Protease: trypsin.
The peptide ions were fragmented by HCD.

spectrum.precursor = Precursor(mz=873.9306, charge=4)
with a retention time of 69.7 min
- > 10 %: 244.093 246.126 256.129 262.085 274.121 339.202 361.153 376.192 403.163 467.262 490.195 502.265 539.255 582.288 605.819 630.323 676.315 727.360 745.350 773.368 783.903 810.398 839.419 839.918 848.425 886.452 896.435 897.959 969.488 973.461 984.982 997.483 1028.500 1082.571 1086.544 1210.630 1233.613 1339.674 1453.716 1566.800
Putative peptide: YPQLQDLDLFVSC[Carbamidomethyl]VEINEGALMLPHYNSRA
Chance of being right: 60%
Alternative assignments: another sequence or form (40%)
Observed mass: 3491.693 Da
Labelled peaks:
- 339.202: int PQL
- 467.262: int PQLQ
- 502.265: b4
- 582.288: int PQLQD
- 630.323: b5
- 745.350: b6
- 973.461: b8
- 1086.544: b9
- 1233.613: b10